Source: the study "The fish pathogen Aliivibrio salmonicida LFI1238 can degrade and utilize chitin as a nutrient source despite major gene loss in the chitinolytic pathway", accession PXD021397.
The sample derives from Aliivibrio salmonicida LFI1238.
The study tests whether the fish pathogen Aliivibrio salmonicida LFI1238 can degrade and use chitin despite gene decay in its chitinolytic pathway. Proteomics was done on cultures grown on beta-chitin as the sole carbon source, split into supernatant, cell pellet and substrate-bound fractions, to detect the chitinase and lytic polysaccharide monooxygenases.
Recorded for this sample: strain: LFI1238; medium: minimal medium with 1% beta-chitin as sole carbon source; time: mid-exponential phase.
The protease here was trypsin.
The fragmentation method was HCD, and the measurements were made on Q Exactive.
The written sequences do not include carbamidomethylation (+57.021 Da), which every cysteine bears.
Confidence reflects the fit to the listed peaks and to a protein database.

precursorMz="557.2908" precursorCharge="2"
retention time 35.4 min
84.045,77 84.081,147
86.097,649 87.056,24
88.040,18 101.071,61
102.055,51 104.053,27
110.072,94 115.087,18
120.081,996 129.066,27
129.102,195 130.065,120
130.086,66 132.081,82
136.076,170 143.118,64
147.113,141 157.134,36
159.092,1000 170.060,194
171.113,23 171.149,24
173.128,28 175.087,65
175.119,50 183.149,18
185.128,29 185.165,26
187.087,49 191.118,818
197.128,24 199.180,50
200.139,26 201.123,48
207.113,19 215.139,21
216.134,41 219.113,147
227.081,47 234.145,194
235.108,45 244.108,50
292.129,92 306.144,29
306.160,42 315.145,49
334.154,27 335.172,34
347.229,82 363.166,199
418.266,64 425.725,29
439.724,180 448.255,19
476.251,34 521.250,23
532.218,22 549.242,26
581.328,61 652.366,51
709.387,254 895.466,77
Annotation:
y1: 147.113
y2: 234.145
y3: 347.229
y4: 418.266
y5: 581.328
y6: 652.366
y7: 709.387
y8: 895.466
b2: 219.113
y1-H2O: 129.102
y1-NH3: 130.086
y2-H2O: 216.134
y8-NH3^2: 439.724
a2: 191.118
int(GA-CO): 101.071
int(GA): 129.066
int(AI-CO): 157.134
int(IS-CO): 173.128
int(AI): 185.128
int(IS): 201.123
int(AY-CO): 207.113
int(AY): 235.108
int(WG): 244.108
int(GAY): 292.129
int(AYA): 306.144
int(FW-CO): 306.160
int(WGA): 315.145
int(FW): 334.154
int(GAYA): 363.166
Imm-K-NH3: 84.081
Imm-L/I: 86.097
Imm-F: 120.081
Imm-Y: 136.076
Imm-W: 159.092
Hits:
#1 AFWGAYAISK - 99%
PTMs: none; Cleavages seen: 8 of 9; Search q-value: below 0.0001; From protein: NAD-or NADP-dependent oxidoreductase (VSAL_I1160, B6EJI2); Organism: Aliivibrio salmonicida; Precursor neutral mass: 1112.567 Da